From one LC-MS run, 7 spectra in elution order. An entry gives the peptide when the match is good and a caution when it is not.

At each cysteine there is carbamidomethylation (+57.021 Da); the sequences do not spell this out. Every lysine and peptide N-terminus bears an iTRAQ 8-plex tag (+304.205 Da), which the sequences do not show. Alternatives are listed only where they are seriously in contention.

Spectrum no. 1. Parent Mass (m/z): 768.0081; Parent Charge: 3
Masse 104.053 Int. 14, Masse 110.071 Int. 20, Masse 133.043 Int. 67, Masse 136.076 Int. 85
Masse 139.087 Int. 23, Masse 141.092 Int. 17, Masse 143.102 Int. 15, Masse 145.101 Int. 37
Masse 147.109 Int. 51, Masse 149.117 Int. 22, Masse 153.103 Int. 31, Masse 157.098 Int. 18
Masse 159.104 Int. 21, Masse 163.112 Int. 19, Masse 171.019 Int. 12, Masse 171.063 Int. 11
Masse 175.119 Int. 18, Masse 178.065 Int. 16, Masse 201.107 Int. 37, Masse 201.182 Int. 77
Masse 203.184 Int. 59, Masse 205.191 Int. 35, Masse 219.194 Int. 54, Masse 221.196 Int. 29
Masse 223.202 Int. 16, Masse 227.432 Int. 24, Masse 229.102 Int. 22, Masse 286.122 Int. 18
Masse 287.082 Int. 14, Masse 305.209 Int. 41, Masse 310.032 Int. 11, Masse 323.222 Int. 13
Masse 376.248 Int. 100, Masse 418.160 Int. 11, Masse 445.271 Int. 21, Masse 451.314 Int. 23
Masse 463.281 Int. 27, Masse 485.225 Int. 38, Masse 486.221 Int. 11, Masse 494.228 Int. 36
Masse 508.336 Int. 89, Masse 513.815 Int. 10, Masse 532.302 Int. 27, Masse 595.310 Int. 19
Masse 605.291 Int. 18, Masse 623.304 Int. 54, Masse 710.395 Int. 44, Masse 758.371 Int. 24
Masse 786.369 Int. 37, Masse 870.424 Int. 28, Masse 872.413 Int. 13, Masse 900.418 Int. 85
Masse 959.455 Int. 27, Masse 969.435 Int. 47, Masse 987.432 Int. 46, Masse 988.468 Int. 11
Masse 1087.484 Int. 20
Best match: ASCYNSPMGCCSDGK, 0.99
Monoisotopic mass: 2301.0108 Da
Cleavages seen: 11 of 14
Protein match: Agrin (AGRN, A0A452DTQ8)
Identified fragments:
451.314 → y1
508.336 → y2
710.395 → y4
870.424 → y5
1087.484 → y7
376.248 → b1
463.281 → b2
623.304 → b3
786.369 → b4
900.418 → b5
987.432 → b6
445.271 → b2-H2O
605.291 → b3-H2O
969.435 → b6-H2O
595.310 → a3
758.371 → a4
872.413 → a5
959.455 → a6
286.122 → PMG internal
104.053 → immonium M
133.043 → immonium C(cam)
136.076 → immonium Y
305.209 → intact tag

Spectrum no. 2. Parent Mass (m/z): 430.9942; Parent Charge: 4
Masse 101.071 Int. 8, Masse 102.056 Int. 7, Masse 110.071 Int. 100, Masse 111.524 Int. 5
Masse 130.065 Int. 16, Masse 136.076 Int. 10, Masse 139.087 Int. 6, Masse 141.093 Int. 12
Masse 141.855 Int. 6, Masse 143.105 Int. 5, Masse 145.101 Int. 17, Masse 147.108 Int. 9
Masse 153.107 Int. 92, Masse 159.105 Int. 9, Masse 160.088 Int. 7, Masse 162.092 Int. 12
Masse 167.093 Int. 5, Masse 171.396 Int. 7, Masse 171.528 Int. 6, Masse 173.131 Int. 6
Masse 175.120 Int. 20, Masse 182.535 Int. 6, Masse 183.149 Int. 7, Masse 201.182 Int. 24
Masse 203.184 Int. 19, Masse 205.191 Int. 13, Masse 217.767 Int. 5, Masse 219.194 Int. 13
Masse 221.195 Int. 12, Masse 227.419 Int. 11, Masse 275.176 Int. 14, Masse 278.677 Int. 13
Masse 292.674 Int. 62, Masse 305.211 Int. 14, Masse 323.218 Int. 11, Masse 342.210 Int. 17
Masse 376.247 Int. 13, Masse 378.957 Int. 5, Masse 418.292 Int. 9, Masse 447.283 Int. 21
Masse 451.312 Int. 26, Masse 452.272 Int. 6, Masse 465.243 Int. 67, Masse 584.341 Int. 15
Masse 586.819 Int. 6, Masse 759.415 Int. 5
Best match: AAHVMDVAGNK, 0.75
Identified fragments:
451.312 → y1
376.247 → b1
447.283 → b2
584.341 → b3
292.674 → b3^2
342.210 → b4^2
465.243 → b6^2
110.071 → immonium H
305.211 → intact tag

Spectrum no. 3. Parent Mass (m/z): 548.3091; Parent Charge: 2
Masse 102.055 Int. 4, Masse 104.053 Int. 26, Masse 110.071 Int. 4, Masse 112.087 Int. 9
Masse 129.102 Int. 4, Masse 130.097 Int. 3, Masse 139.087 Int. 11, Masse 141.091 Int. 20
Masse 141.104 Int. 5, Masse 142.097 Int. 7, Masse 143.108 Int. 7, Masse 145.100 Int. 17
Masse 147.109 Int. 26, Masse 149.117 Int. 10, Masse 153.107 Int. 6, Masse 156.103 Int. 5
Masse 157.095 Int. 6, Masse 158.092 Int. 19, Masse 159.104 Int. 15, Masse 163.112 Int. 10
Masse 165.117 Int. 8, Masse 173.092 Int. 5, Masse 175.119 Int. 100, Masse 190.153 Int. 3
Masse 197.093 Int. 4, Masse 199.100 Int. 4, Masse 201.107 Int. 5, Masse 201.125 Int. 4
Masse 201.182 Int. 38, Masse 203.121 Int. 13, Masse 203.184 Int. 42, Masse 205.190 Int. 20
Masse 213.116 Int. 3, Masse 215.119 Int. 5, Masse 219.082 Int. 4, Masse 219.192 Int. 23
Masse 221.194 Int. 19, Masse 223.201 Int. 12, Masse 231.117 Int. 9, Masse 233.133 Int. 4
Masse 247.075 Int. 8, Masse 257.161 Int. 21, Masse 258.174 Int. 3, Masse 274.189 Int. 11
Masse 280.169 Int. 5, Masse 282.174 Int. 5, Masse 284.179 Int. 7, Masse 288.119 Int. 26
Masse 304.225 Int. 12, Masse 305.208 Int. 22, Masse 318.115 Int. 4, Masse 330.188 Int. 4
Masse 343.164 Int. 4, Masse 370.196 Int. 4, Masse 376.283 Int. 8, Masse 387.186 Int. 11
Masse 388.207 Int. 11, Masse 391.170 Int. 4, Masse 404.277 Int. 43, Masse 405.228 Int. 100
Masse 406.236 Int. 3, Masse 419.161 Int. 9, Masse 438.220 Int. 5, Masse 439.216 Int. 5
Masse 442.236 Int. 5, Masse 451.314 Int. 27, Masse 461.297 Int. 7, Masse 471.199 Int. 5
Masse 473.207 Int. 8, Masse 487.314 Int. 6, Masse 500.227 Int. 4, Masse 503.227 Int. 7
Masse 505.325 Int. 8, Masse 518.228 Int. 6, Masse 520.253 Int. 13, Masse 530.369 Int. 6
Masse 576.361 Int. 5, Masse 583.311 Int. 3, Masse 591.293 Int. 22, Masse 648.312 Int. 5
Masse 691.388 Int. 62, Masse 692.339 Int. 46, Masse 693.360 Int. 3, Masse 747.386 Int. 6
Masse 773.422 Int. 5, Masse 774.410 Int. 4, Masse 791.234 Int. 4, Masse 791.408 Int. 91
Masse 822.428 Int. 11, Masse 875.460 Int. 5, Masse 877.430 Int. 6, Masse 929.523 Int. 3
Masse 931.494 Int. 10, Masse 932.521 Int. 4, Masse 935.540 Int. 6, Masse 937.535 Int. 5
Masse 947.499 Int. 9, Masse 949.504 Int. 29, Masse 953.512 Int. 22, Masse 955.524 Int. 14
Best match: VTADMVR, 0.90
Monoisotopic mass: 1094.6061 Da
Cleavages seen: 6 of 6
Identified fragments:
175.119 → y1
274.189 → y2
405.228 → y3
520.253 → y4
591.293 → y5
692.339 → y6
404.277 → b1
505.325 → b2
576.361 → b3
691.388 → b4
822.428 → b5
158.092 → y1-NH3
257.161 → y2-NH3
388.207 → y3-NH3
503.227 → y4-NH3
487.314 → b2-H2O
376.283 → a1
288.119 → TAD internal
419.161 → TADM internal
104.053 → immonium M
112.087 → immonium R-NH3

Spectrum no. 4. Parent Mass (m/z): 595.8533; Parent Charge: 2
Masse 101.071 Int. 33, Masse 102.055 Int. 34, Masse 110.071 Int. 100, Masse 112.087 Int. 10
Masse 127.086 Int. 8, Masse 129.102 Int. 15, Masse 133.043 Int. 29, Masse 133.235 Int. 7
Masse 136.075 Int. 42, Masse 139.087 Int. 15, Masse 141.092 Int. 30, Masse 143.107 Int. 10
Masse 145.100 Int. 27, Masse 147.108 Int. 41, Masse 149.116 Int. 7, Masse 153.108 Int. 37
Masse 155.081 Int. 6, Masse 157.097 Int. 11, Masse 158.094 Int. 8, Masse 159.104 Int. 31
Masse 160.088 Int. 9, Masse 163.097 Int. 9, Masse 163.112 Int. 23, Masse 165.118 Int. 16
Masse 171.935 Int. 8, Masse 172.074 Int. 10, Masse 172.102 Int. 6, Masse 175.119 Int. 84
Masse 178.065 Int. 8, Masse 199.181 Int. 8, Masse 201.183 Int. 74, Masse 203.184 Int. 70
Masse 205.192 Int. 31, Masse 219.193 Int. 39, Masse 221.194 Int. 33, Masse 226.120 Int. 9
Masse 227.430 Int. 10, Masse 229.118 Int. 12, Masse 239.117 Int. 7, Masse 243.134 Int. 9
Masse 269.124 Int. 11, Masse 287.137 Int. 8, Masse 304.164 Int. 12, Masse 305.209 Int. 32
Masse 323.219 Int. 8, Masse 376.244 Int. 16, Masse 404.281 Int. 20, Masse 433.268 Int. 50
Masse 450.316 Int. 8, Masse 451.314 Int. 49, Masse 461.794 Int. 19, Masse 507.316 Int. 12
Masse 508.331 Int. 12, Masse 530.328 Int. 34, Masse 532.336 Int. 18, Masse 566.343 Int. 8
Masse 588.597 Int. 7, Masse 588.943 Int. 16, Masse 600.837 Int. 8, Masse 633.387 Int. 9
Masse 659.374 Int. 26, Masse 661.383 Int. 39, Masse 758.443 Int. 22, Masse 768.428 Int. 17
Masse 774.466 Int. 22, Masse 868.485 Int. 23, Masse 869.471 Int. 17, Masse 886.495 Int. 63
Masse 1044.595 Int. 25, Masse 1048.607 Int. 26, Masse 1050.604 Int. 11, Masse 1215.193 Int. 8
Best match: QVELIER, 0.55; else QVELLER, 0.30
I/L variants: identical fragment masses.
Identified fragments for the first candidate:
175.119 → y1
304.164 → y2
530.328 → y4
659.374 → y5
758.443 → y6
433.268 → b1
532.336 → b2
661.383 → b3
774.466 → b4
158.094 → y1-NH3
287.137 → y2-NH3
633.387 → a3
101.071 → immonium Q
102.055 → immonium E
112.087 → immonium R-NH3

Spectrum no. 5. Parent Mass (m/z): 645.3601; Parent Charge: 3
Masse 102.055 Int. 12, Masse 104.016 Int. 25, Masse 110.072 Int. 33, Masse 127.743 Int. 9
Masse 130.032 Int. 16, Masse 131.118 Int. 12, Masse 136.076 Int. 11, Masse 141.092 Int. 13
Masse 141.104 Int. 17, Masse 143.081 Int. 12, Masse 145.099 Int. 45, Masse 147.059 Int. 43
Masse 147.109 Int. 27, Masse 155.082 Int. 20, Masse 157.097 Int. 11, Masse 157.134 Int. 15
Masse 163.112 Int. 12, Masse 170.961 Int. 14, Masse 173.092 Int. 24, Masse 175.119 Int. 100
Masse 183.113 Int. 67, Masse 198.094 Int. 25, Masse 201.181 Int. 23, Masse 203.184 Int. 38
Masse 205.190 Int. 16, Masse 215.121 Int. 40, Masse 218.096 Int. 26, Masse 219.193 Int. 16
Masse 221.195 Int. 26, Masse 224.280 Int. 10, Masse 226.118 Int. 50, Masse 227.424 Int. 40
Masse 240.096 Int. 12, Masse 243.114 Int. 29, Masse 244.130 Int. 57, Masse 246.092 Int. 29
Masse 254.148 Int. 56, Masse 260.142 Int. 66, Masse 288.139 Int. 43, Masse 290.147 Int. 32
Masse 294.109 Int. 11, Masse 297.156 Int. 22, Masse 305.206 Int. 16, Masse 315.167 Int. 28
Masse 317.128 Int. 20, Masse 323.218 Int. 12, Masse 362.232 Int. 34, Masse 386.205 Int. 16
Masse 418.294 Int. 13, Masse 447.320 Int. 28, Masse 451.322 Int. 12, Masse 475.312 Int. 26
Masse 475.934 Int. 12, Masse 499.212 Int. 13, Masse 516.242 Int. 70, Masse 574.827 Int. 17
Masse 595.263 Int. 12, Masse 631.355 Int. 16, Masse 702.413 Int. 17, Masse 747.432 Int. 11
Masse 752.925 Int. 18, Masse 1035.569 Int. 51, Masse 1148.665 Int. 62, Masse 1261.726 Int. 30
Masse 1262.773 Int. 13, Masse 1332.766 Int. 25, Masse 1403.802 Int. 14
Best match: no confident match

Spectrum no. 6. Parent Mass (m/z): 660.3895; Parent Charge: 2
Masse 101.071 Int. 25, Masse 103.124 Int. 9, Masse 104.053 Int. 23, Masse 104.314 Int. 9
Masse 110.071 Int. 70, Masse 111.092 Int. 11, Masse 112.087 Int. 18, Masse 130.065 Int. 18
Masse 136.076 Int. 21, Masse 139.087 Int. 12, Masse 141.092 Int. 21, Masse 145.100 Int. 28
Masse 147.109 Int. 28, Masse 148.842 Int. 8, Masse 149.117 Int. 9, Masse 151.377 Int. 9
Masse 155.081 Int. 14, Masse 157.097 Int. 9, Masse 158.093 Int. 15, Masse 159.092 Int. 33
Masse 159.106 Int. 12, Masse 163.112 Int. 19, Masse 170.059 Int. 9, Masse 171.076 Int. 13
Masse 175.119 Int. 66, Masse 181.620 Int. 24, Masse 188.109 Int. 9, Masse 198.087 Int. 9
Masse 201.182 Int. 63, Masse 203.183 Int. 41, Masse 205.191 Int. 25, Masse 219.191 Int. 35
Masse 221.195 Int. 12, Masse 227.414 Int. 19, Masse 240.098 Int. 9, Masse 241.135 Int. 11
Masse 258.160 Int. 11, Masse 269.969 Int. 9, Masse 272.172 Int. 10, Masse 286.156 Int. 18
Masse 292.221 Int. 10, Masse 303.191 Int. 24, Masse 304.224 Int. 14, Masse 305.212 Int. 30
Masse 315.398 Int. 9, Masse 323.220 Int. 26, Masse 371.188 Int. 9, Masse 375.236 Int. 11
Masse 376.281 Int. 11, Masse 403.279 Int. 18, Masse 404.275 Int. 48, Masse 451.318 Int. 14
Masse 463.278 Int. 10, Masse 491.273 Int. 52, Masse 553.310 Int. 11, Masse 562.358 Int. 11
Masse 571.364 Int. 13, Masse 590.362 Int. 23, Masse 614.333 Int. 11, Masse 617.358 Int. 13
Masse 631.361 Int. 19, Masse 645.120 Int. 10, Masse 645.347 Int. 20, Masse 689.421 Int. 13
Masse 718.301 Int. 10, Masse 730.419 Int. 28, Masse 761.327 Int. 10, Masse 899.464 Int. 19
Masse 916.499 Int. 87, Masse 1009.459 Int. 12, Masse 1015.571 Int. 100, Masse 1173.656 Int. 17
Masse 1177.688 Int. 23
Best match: VWVQQSIR, 0.55
Identified fragments:
175.119 → y1
375.236 → y3
631.361 → y5
730.419 → y6
916.499 → y7
404.275 → b1
590.362 → b2
689.421 → b3
158.093 → y1-NH3
614.333 → y5-NH3
899.464 → y7-NH3
376.281 → a1
562.358 → a2
101.071 → immonium Q
112.087 → immonium R-NH3
159.092 → immonium W
305.212 → intact tag

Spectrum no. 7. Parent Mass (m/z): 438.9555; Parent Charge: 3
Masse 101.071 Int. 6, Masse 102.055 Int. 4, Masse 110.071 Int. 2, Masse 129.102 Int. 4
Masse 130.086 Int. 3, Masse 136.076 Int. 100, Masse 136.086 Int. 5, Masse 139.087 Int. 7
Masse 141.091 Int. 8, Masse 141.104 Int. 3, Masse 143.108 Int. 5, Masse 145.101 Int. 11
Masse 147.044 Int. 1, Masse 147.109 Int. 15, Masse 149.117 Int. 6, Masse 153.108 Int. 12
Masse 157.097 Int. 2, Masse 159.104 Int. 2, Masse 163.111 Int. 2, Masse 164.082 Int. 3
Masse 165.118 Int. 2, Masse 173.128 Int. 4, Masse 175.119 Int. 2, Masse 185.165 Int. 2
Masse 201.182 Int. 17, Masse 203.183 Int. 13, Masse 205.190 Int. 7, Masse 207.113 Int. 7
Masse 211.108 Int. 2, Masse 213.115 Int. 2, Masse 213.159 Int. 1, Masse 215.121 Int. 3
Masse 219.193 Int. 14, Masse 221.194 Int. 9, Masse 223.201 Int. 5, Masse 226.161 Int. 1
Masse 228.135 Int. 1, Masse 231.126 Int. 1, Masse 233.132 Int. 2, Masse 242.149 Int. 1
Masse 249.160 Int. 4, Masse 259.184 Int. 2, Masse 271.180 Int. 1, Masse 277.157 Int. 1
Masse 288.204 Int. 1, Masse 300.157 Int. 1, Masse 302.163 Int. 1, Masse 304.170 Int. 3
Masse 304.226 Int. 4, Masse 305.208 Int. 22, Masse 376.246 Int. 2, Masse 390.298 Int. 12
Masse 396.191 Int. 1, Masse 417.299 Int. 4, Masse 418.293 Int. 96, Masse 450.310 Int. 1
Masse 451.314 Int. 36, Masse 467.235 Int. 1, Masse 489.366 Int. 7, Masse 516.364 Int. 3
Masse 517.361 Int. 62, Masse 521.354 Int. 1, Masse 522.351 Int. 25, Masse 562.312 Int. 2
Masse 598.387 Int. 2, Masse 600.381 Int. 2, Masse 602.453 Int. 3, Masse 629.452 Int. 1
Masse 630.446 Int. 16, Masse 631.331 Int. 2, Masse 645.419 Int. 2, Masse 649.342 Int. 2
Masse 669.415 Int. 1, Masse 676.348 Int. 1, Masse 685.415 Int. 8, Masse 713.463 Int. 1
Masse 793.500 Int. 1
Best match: not identified

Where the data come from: The origin of the sample is Capra hircus. Recorded for this sample: strain: Anhui white goat; material: ovary; itraq mix: prepubertal and pubertal ovaries. Digestion was done with trypsin. MS used: Q Exactive HF.